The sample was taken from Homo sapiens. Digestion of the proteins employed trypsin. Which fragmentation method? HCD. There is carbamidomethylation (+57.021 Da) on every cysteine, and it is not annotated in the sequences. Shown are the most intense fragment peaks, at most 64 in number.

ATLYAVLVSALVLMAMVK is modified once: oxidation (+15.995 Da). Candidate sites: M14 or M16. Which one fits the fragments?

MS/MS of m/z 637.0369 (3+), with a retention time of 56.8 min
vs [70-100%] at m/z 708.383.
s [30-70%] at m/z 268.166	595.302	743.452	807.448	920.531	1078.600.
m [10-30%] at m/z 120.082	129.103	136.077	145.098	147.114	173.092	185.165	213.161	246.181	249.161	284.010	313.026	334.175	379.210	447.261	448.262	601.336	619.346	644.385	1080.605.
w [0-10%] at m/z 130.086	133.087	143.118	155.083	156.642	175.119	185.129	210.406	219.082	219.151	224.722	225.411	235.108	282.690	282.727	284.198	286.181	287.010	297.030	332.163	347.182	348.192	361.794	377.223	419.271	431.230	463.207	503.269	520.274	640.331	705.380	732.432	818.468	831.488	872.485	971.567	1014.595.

Ion(s) y3 at 377.223 and y4 at 448.262: match for M14, no match for M16. M14 carries the modification: ATLYAVLVSALVLM(+15.99)AMVK.

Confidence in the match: 0.99
Fragment matches: {"147.114": "y1 +K", "246.181": "y2 +V", "377.223": "y3 +M", "448.262": "y4 +A", "595.302": "y5 +M(+15.99)", "708.383": "y6 +L", "807.448": "y7 +V", "920.531": "y8 +L", "1078.600": "y10 +SA", "173.092": "b2 +AT", "286.181": "b3 +L", "520.274": "b5 +YA", "619.346": "b6 +V", "732.432": "b7 +L", "831.488": "b8 +V", "129.103": "y1-H2O", "130.086": "y1-NH3", "644.385": "y6-CH4SO", "743.452": "y7-CH4SO", "155.083": "b2-H2O", "268.166": "b3-H2O", "431.230": "b4-H2O", "601.336": "b6-H2O", "971.567": "b10-H2O", "145.098": "a2", "185.129": "internal AL", "185.165": "internal VL-CO", "213.161": "internal VL", "219.082": "internal M(+15.99)A", "235.108": "internal YA", "284.198": "internal AVL", "332.163": "internal LM(+15.99)A", "334.175": "internal YAV", "348.192": "internal LYA", "447.261": "internal LYAV", "463.207": "internal LM(+15.99)AM", "136.077": "Imm-Y"}